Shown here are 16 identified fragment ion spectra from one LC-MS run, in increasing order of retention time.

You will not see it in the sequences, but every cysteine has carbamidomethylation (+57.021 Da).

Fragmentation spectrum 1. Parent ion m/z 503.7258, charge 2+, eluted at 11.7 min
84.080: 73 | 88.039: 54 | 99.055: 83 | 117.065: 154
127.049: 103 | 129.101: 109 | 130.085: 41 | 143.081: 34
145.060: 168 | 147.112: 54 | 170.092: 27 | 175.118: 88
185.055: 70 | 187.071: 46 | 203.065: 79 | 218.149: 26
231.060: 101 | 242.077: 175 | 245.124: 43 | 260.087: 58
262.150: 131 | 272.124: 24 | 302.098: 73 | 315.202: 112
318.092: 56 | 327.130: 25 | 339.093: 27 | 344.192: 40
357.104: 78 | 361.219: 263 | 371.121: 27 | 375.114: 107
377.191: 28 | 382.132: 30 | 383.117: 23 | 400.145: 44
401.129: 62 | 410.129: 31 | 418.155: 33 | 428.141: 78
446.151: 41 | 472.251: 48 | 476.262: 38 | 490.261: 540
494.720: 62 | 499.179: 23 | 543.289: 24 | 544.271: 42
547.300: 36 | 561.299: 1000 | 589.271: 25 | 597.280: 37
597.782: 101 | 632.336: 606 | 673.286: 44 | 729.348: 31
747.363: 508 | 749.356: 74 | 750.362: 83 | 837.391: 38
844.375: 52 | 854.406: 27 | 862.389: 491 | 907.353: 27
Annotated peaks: y1 = 175.118, y2 = 262.150, y3 = 361.219, y4 = 490.261, y5 = 561.299, y6 = 632.336, y7 = 747.363, y8 = 862.389, b2 = 145.060, b3 = 260.087, b4 = 375.114, b5 = 446.151, y2-NH3 = 245.124, y3-NH3 = 344.192, y4-H2O = 472.251, y5-H2O = 543.289, y5-NH3 = 544.271, y7-H2O = 729.348, y8-H2O = 844.375, b2-H2O = 127.049, b3-H2O = 242.077, b4-H2O = 357.104, b5-H2O = 428.141, b6-H2O = 499.179, a2 = 117.065, a5 = 418.155, precursor-H2O++ = 494.720, AA internal = 143.081, SD-H2O internal = 185.055, DA internal = 187.071, SD internal = 203.065, DD internal = 231.060, AAE internal = 272.124, DDA internal = 302.098, SDD internal = 318.092, imm D = 88.039
Call: GSDDAAEVSR
Assignment confidence: very high, 99%
Explained intensity: 80%
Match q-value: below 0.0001
Order not shown by the fragments: G1-S2
Likely co-fragmented peptide: RGYVASDSKNDPAK/3 at m/z 503.26, with y1 = 147.112, y2 = 218.149, y3 = 315.202, b3 = 377.191, b4 = 476.262, b5 = 547.300, b7 = 749.356

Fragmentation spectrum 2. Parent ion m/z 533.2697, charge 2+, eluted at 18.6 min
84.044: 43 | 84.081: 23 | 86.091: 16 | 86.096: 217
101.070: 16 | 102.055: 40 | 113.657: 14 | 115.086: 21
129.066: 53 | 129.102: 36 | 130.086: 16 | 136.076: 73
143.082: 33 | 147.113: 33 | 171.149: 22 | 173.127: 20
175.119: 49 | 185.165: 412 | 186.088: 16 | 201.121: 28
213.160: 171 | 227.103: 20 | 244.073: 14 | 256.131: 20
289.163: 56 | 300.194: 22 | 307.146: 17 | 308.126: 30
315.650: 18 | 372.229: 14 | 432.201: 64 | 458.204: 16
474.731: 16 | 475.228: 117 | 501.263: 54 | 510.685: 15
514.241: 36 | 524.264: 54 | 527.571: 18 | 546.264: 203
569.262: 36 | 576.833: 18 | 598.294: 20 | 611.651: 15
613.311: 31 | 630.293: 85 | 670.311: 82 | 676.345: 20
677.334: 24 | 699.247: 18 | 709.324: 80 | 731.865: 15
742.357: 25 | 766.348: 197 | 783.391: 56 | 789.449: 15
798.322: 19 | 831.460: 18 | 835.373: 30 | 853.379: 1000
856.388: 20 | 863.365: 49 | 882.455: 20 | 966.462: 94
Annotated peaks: y1 = 175.119, y2 = 289.163, y4 = 475.228, y5 = 546.264, y6 = 709.324, y7 = 766.348, y8 = 853.379, y9 = 966.462, b2 = 213.160, b3 = 300.194, y4-NH3 = 458.204, y8-H2O = 835.373, y9-H2O++ = 474.731, a2 = 185.165, precursor-H2O++ = 524.264, AG-CO internal = 101.070, AG internal = 129.066, SGY internal = 308.126, imm E-H2O = 84.044, imm L/I = 86.096, imm E = 102.055, imm Y = 136.076
Call: VLSGYAGENR
Assignment confidence: very high, 99%
Explained intensity: 72%
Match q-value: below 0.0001
Order not shown by the fragments: G7-E8

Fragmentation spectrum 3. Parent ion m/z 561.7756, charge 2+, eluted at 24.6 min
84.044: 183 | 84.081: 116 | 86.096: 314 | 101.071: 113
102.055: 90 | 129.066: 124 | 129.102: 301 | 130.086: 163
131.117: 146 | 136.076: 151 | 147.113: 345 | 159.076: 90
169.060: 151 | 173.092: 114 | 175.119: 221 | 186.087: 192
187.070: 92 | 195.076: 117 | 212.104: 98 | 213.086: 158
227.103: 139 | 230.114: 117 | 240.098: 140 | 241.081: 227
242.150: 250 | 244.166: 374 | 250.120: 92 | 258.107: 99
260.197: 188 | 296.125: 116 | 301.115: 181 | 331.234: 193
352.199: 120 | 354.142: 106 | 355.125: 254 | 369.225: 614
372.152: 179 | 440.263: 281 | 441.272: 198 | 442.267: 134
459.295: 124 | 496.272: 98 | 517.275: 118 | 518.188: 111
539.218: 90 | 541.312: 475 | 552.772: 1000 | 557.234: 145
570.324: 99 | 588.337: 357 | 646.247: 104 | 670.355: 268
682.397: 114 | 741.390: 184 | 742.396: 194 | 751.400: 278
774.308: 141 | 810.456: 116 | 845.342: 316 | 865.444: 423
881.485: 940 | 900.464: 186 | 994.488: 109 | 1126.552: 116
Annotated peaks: y1 = 147.113, y2 = 260.197, y3 = 331.234, y4 = 459.295, y5 = 588.337, y6 = 751.400, y7 = 865.444, y8 = 994.488, b2 = 258.107, b3 = 372.152, y1-H2O = 129.102, y1-NH3 = 130.086, y4-NH3 = 442.267, y5-H2O = 570.324, b2-H2O = 240.098, b2-NH3 = 241.081, b3-H2O = 354.142, b3-NH3 = 355.125, b4-NH3 = 518.188, b5-H2O = 646.247, b6-H2O = 774.308, b7-H2O = 845.342, a1 = 101.071, a2 = 230.114, precursor-H2O++ = 552.772, imm E-H2O = 84.044, imm K-NH3 = 84.081, imm L/I = 86.096, imm E = 102.055, imm Y = 136.076
Call: QENYEQALK
Assignment confidence: very high, 99%
Explained intensity: 48%
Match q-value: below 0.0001
Order not shown by the fragments: none
Likely co-fragmented peptide: GQDANAPESAAETAPPR/3 at m/z 561.26, with y1 = 175.119, b2 = 186.087, b3 = 301.115, y3 = 369.225, y4 = 440.263, y5 = 541.312, b6 = 557.234, y6 = 670.355, y7 = 741.390

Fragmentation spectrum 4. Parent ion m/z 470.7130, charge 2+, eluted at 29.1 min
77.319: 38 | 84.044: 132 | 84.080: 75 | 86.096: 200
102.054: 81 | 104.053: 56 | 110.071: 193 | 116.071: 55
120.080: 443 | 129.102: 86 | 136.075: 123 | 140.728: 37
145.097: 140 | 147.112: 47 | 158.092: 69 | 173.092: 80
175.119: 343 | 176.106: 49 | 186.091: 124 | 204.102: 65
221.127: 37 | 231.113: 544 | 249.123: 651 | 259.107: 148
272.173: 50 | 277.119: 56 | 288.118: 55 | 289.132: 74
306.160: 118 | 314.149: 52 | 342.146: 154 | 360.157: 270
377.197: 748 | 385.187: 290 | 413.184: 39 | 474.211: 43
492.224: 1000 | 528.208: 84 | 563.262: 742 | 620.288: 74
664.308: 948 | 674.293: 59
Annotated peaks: y1 = 175.119, y2 = 306.160, y3 = 377.197, y4 = 492.224, y5 = 563.262, y6 = 664.308, b2 = 277.119, y1-NH3 = 158.092, y2-NH3 = 289.132, y4-H2O = 474.211, b2-H2O = 259.107, b3-H2O = 360.157, a1 = 102.054, a2 = 249.123, TA-CO internal = 145.097, TA internal = 173.092, TAD internal = 288.118, imm E-H2O = 84.044, imm M = 104.053, imm F = 120.080
Call: EFTADAMR
Assignment confidence: very high, 99%
Explained intensity: 71%
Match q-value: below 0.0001
Order not shown by the fragments: E1-F2

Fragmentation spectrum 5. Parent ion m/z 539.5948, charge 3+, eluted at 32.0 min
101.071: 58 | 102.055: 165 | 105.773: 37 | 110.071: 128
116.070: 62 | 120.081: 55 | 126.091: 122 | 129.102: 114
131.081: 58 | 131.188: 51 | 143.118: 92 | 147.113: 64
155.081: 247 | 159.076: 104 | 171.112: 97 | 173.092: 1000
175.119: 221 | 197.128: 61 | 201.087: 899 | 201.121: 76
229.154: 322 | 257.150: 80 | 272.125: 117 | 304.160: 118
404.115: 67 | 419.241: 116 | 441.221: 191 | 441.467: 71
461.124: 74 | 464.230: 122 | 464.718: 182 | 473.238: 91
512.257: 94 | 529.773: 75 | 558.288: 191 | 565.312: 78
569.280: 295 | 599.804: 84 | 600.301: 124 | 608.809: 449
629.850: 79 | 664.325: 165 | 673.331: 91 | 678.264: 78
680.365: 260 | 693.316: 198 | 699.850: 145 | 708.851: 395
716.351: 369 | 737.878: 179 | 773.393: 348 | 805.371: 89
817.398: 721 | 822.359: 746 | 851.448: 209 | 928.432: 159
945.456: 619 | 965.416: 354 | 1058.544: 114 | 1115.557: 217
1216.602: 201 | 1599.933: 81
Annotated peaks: y1 = 175.119, y2 = 304.160, y3 = 441.221, y4 = 569.280, y5 = 716.351, y6 = 817.398, y7 = 945.456, y7++ = 473.238, y8 = 1058.544, y8++ = 529.773, y9 = 1115.557, y9++ = 558.288, y10 = 1216.602, y10++ = 608.809, y11++ = 673.331, y12++ = 708.851, b2 = 201.087, b3 = 272.125, y7-NH3 = 928.432, y7-H2O++ = 464.230, y7-NH3++ = 464.718, y10-H2O++ = 599.804, y10-NH3++ = 600.301, y11-H2O++ = 664.325, y12-H2O++ = 699.850, a2 = 173.092, TG-CO internal = 131.081, GL-CO internal = 143.118, TG internal = 159.076, GL internal = 171.112, imm Q = 101.071, imm E = 102.055, imm H = 110.071, imm F = 120.081
Call: AEAETGLQTFQHER
Assignment confidence: very high, 99%
Explained intensity: 65%
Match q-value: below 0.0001
Order not shown by the fragments: A1-E2

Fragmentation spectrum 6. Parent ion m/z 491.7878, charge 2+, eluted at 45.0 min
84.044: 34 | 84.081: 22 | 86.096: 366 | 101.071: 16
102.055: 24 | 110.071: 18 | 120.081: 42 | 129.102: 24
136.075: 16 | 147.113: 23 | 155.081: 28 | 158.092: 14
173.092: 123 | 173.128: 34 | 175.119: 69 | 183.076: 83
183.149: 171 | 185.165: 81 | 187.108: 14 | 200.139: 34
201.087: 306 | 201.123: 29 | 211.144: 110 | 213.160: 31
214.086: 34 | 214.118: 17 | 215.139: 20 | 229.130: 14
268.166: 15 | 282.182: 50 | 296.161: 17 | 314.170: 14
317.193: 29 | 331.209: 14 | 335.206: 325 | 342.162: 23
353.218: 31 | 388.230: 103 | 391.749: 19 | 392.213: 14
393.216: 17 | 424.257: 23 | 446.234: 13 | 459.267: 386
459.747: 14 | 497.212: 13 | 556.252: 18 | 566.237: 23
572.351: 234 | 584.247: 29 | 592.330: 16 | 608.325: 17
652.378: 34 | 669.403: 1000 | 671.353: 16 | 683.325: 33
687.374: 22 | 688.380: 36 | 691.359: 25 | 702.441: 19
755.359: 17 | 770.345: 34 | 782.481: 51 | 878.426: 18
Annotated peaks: y1 = 175.119, y3 = 317.193, y4 = 388.230, y5 = 459.267, y6 = 572.351, y7 = 669.403, y7++ = 335.206, y8 = 782.481, y8++ = 391.749, b2 = 201.087, b3 = 314.170, y1-NH3 = 158.092, y2-NH3 = 229.130, y7-NH3 = 652.378, b2-H2O = 183.076, b3-H2O = 296.161, b4-H2O = 393.216, a1 = 102.055, a2 = 173.092, LP-CO internal = 183.149, LP internal = 211.144, AAA internal = 214.118, ALP internal = 282.182, PLAA internal = 353.218, PLAAA internal = 424.257, imm E-H2O = 84.044, imm L/I = 86.096
Call: EALPLAAAAR
Assignment confidence: very high, 99%
Explained intensity: 80%
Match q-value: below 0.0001
Order not shown by the fragments: E1-A2

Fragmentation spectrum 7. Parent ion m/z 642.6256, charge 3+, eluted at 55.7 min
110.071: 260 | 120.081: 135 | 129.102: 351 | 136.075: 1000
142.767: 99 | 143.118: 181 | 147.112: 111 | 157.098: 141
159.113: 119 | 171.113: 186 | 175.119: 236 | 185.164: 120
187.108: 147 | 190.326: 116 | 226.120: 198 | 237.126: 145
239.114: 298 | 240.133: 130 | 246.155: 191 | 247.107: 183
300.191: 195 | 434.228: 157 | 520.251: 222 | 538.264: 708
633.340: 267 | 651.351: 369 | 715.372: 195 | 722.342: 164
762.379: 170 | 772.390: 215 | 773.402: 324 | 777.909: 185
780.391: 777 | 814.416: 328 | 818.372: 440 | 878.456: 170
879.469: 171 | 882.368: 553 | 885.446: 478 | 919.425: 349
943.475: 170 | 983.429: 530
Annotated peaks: y1 = 147.112, y6 = 722.342, y7 = 882.368, y8 = 983.429, b2 = 239.114, b5 = 538.264, b6 = 651.351, b7 = 780.391, y1-H2O = 129.102, y7-CH4SO = 818.372, y8-CH4SO = 919.425, b5-H2O = 520.251, b6-H2O = 633.340, b7-H2O = 762.379, imm H = 110.071, imm Y = 136.075
Call: HTIADIEYTCEGM(ox)LEK
Assignment confidence: very high, 99%
Explained intensity: 57%
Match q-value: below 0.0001
Order not shown by the fragments: H1-T2, I3-D5, E11-E15

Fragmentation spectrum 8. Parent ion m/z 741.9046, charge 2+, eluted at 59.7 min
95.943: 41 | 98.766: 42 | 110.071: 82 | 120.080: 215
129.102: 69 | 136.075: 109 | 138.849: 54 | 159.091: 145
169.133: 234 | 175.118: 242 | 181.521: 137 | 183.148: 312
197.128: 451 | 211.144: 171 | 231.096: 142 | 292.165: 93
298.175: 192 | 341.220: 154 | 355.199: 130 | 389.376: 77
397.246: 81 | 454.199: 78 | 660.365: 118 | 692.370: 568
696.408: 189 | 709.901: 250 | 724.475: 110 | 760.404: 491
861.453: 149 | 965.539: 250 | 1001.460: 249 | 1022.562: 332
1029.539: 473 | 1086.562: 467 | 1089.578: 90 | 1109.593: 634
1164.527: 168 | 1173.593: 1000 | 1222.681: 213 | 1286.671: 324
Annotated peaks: y1 = 175.118, y6 = 760.404, y7 = 861.453, y9 = 1029.539, y10 = 1086.562, y11 = 1173.593, y12 = 1286.671, y13++ = 692.370, b2 = 197.128, b4 = 397.246, y6-CH4SO = 696.408, y9-CH4SO = 965.539, y10-CH4SO = 1022.562, y11-CH4SO = 1109.593, y12-CH4SO = 1222.681, y13-CH4SO++ = 660.365, a2 = 169.133, precursor-CH4SO++ = 709.901, PI-CO internal = 183.148, PI internal = 211.144, PIS internal = 298.175, PISG internal = 355.199
Call: VPISGPATPVLM(ox)ER
Assignment confidence: very high, 99%
Explained intensity: 78%
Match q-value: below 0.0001
Order not shown by the fragments: P6-A7, P9-E13

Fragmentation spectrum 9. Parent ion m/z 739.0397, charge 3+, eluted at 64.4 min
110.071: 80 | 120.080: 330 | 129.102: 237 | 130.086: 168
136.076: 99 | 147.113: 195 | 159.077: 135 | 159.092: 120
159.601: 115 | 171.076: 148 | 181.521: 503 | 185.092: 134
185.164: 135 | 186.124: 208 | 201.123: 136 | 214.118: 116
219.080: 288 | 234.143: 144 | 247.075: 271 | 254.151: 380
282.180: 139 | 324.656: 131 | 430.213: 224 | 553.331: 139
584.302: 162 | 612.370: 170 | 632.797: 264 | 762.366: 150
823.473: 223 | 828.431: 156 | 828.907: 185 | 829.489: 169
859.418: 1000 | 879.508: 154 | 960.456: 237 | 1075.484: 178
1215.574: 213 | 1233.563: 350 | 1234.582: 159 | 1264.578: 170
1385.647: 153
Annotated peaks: y1 = 147.113, y7 = 762.366, y8 = 859.418, y8++ = 430.213, y10 = 1075.484, y12 = 1233.563, b2 = 159.077, y1-H2O = 129.102, y1-NH3 = 130.086, y14-H2O = 1385.647, b3-H2O = 254.151, b7-H2O = 584.302, APL internal = 282.180
Call: ASLASTAPLAVSADTPGTQEAEK
Assignment confidence: high, 90%
Explained intensity: 40%
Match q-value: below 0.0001
Order not shown by the fragments: A1-S2, L3-V11, S12-A13, D14-T15, G17-E22

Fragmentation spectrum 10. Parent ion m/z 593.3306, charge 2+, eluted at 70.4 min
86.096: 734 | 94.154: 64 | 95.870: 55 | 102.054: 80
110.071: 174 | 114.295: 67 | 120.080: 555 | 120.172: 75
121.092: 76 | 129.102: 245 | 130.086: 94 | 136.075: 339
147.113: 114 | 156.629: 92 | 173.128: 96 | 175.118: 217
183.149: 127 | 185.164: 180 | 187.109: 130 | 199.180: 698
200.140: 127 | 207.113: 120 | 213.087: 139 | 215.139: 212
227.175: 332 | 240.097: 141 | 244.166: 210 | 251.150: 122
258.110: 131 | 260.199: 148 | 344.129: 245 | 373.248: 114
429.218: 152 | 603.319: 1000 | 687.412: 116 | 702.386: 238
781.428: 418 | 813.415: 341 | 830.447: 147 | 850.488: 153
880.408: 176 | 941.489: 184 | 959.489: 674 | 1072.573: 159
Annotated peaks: y1 = 147.113, y2 = 260.199, y5 = 603.319, y6 = 702.386, y7 = 830.447, y8 = 959.489, y9 = 1072.573, b2 = 227.175, y1-H2O = 129.102, y1-NH3 = 130.086, y7-NH3 = 813.415, y8-H2O = 941.489, a2 = 199.180, PD internal = 213.087, EQ-H2O internal = 240.097, EQ internal = 258.110, PDM internal = 344.129, imm L/I = 86.096, imm E = 102.054
Call: ILEQVPDMIK
Assignment confidence: very high, 99%
Explained intensity: 58%
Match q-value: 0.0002
Order not shown by the fragments: P6-M8

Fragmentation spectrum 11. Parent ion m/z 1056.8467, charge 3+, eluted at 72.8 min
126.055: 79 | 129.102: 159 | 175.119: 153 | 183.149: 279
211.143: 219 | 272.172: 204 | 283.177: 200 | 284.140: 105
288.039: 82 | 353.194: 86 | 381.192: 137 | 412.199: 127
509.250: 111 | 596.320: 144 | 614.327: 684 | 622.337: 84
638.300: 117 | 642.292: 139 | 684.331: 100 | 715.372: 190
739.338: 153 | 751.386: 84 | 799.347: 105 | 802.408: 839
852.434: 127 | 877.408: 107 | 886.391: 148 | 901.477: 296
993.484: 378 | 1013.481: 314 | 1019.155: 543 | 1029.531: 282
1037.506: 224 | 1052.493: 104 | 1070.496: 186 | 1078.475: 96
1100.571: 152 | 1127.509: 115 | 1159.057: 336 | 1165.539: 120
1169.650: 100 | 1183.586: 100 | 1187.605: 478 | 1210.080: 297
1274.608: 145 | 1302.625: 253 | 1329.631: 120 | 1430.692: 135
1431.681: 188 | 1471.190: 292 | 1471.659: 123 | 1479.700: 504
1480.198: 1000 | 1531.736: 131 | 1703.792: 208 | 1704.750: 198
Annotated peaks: y1 = 175.119, y2 = 272.172, y6 = 614.327, y7 = 715.372, y8 = 802.408, y9 = 901.477, y10 = 1029.531, y11 = 1100.571, y12 = 1187.605, y13 = 1302.625, y14 = 1430.692, y15 = 1531.736, y17 = 1703.792, y20++ = 993.484, y23++ = 1159.057, y28++ = 1479.700, y29+++ = 1019.155, b2 = 211.143, b5 = 622.337, b6 = 751.386, b7 = 852.434, b10 = 1183.586, b20++ = 1070.496, y6-H2O = 596.320, y26-NH3++ = 1329.631, y28-NH3++ = 1471.190, a2 = 183.149, PGK internal = 283.177, PW internal = 284.140, PPW internal = 381.192, PWQ internal = 412.199, PPWQ internal = 509.250, PPWQE internal = 638.300, PWQET internal = 642.292, PPWQET internal = 739.338, y28++ 13C = 1480.198
Call: LPPWQETPFSPGKGDTQDSAQVSTPSGTPR
Assignment confidence: very high, 99%
Explained intensity: 77%
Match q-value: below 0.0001
Order not shown by the fragments: P3-Q5, P8-S10, P11-K13, G14-D15, P25-T28

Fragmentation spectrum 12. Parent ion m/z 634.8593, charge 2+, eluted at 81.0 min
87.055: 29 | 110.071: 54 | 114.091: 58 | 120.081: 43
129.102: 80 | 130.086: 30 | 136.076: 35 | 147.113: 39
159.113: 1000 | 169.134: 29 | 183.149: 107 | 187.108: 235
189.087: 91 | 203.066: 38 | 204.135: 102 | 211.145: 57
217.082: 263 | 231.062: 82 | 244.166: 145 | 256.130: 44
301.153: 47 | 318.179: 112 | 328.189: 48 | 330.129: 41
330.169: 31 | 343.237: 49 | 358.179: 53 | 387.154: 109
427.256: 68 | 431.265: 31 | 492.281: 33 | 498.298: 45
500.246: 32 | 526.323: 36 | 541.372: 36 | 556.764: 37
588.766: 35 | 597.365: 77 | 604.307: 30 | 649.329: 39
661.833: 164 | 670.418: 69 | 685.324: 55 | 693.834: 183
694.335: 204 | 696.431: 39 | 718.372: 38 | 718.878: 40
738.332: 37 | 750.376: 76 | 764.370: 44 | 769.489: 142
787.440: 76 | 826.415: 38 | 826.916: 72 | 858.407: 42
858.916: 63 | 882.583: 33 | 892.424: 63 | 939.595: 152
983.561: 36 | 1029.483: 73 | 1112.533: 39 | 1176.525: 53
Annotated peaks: y1 = 147.113, y2 = 244.166, y3 = 343.237, y5 = 541.372, y6 = 670.418, y7 = 769.489, y8 = 882.583, y9 = 939.595, b2 = 231.062, b3 = 330.129, b4 = 387.154, b5 = 500.246, y1-H2O = 129.102, y1-NH3 = 130.086, a2 = 203.066
Call: DDVGIVEVVVPK
Assignment confidence: very high, 99%
Explained intensity: 20%
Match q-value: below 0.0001
Order not shown by the fragments: none

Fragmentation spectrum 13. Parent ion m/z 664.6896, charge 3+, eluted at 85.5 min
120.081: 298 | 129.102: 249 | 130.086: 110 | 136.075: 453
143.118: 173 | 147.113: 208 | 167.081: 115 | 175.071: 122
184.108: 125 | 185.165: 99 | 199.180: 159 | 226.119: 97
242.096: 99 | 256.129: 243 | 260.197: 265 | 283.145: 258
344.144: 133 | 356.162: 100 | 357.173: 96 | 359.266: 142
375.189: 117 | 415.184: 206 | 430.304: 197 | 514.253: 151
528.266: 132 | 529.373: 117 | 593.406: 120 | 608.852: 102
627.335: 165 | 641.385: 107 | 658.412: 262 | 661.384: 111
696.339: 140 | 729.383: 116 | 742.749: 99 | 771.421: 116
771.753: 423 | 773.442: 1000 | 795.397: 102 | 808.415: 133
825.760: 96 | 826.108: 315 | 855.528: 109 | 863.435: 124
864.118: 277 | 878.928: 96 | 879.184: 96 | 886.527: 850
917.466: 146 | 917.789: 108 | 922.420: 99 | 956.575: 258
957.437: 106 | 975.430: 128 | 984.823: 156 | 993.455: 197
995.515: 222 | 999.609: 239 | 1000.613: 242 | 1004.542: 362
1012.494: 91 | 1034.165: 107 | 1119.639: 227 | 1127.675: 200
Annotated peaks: y1 = 147.113, y2 = 260.197, y3 = 359.266, y4 = 430.304, y5 = 529.373, y6 = 658.412, y7 = 773.442, y8 = 886.527, y9 = 999.609, y11 = 1127.675, b2 = 175.071, b4 = 375.189, b10 = 922.420, b11 = 993.455, y1-H2O = 129.102, y1-NH3 = 130.086, y6-NH3 = 641.385, b3-H2O = 256.129, b4-H2O = 357.173, b11-H2O = 975.430, DEV internal = 344.144, DEVA internal = 415.184, y9 13C = 1000.613
Call: SSVTTTSNSGALLDEVAVLK
Assignment confidence: very high, 99%
Explained intensity: 45%
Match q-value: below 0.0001
Order not shown by the fragments: V3-T4, T5-S9

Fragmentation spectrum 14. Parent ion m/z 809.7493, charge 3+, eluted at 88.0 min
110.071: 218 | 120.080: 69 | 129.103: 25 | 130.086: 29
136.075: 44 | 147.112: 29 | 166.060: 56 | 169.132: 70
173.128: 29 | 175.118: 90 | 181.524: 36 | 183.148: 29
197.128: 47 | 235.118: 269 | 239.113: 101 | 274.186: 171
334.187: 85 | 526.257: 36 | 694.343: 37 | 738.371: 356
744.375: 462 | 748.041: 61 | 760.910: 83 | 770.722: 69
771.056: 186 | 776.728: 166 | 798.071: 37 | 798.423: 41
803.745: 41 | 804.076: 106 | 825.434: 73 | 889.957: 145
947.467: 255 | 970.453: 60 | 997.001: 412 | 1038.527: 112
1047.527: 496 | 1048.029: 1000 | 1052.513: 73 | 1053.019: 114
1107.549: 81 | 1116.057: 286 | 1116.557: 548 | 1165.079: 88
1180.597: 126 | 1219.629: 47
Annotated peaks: y1 = 175.118, y2 = 274.186, y6 = 694.343, y8 = 970.453, y10 = 1180.597, y13++ = 760.910, y14++ = 825.434, y15++ = 889.957, y16++ = 947.467, y17++ = 997.001, y18++ = 1047.527, y19++ = 1116.057, y19+++ = 744.375, y20+++ = 776.728, b2 = 197.128, b3 = 334.187, y18-H2O++ = 1038.527, y19-NH3++ = 1107.549, a2 = 169.132, precursor-H2O+++ = 803.745, precursor-NH3+++ = 804.076, PH internal = 235.118, HT internal = 239.113, imm H = 110.071, imm F = 120.080, y18++ 13C = 1048.029, y19++ 13C = 1116.557
Call: VPHTVDEEALRPIFESFGEVR
Assignment confidence: very high, 99%
Explained intensity: 80%
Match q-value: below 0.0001
Order not shown by the fragments: A9-R11, P12-I13, F14-E15, S16-E19

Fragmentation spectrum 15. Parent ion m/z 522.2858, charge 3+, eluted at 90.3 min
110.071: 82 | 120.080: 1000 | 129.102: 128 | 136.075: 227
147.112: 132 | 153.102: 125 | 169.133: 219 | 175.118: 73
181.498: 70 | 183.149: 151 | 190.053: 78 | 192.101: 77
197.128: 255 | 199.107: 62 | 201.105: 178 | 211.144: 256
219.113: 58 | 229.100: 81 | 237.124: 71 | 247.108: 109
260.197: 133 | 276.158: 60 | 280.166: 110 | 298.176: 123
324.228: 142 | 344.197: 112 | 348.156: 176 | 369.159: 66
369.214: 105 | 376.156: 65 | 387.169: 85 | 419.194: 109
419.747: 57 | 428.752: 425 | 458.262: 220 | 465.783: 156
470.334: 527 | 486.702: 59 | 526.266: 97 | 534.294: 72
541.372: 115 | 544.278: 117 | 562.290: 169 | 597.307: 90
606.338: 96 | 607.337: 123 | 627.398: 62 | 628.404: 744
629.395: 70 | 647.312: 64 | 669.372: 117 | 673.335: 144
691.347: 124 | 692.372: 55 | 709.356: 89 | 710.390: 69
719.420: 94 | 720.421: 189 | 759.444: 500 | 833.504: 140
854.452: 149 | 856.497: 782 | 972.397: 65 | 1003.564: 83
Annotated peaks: y1 = 147.112, y2 = 260.197, y4 = 470.334, y5 = 541.372, y6 = 628.404, y7 = 759.444, y8 = 856.497, y8++ = 428.752, y9 = 1003.564, b5 = 562.290, b6 = 709.356, y1-H2O = 129.102, y8-H2O++ = 419.747, b2-H2O = 247.108, b3-H2O = 348.156, b5-H2O = 544.278, b6-H2O = 691.347, a2 = 237.124, a5 = 534.294, PV-CO internal = 169.133, PL-CO internal = 183.149, PV internal = 197.128, TP internal = 199.107, PM-CO internal = 201.105, PL internal = 211.144, PM internal = 229.100, TPV-H2O internal = 280.166, TPV internal = 298.176, PLI internal = 324.228, PVF internal = 344.197, SAPL internal = 369.214, PMSA internal = 387.169, PMSAPL internal = 597.307, imm F = 120.080, imm Y = 136.075
Call: YTTPVFPMSAPLIK
Assignment confidence: very high, 99%
Explained intensity: 73%
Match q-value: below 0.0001
Order not shown by the fragments: Y1-V5, P11-L12

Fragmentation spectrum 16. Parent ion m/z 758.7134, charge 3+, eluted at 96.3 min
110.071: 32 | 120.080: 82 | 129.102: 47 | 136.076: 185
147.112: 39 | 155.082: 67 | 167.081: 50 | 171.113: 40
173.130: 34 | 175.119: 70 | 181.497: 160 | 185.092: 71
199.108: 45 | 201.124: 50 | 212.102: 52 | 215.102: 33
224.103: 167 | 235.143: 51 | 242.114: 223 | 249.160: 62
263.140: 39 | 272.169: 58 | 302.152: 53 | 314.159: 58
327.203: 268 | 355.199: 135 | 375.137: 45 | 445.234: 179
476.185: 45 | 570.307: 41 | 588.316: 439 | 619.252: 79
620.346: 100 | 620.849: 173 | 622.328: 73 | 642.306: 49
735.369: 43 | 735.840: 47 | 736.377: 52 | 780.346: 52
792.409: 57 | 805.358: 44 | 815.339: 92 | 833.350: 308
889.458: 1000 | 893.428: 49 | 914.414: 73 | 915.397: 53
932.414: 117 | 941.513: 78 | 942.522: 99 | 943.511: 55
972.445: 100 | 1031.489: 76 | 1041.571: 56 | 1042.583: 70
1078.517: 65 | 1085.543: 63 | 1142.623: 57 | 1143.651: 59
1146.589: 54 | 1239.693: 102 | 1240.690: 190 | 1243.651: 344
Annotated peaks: y1 = 147.112, y5 = 588.316, y7 = 792.409, y8 = 889.458, y8++ = 445.234, y11 = 1146.589, y12 = 1243.651, y12++ = 622.328, b6 = 619.252, b8 = 833.350, b9 = 932.414, b10 = 1031.489, y1-H2O = 129.102, y5-H2O = 570.307, b8-H2O = 815.339, b9-H2O = 914.414, b9-NH3 = 915.397, a8 = 805.358, PG internal = 155.082, PS-H2O internal = 167.081, GI internal = 171.113, PS internal = 185.092, VD internal = 215.102, PSG-H2O internal = 224.103, PSG internal = 242.114, PGF internal = 302.152, PSGI internal = 355.199, CVD internal = 375.137, TCVD internal = 476.185, PGFPGW internal = 642.306, imm F = 120.080
Call: QAASTCVDVVPSGIPGFPGWTK
Assignment confidence: high, 90%
Explained intensity: 61%
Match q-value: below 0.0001
Order not shown by the fragments: Q1-C6, V7-D8, S12-I14, G16-F17, P18-T21

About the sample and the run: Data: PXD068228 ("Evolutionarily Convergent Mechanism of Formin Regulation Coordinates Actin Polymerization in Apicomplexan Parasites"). The sample was sourced from Toxoplasma gondii ME49. The study asks how formin 1 (FRM1) in Toxoplasma gondii is positioned at the parasite apex and regulated during the switch from intracellular replication to motility. Proteins bound to beads, likely co-purifying with FRM1, were identified by mass spectrometry; this revealed a complex with a protein methyltransferase. Experimental condition: strain: ME49; extract: in-gel tryptic digest. Digested with trypsin. Instrument used: Orbitrap Eclipse.